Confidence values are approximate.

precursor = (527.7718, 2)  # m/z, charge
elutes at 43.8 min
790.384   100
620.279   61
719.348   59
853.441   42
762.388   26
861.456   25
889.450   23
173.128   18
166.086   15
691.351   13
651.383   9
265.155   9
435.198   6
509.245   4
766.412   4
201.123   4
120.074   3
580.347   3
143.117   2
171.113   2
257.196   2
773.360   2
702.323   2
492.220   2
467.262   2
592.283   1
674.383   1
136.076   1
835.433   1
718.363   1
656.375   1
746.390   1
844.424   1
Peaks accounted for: {"y1": 166.086, "y2": 265.155, "b3": 435.198, "b4": 492.220, "b5": 620.279, "b6": 719.348, "b7": 790.384, "b8": 889.450, "b6-NH3": 702.323, "b7-NH3": 773.360, "a5": 592.283, "a6": 691.351, "a7": 762.388, "a8": 861.456, "internal VA-CO": 143.117, "internal VA": 171.113, "immonium Y": 136.076}
Peptide: RYDGQVAVF
Confidence in the match: firm, 99%
Modified residues: none; Elemental formula: C48H71N13O14; Calculated monoisotopic mass: 1053.5243 Da; Cleavages seen: 6 of 8; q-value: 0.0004; Protein's organism: Homo sapiens; Order taken from the database: R1-D3

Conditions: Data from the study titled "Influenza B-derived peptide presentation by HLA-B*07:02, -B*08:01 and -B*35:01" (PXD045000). This one is from Homo sapiens. Sample details: strain: C1R.B*35:01; material: B-lymphoblastoid cells; genotype: transfected with HLA-B*35:01; treatment: uninfected; extract: HLA class I peptides immunopurified with W6/32 antibody; fraction: pool 9. These peptides were analyzed without prior protease digestion. Instrument = Q Exactive.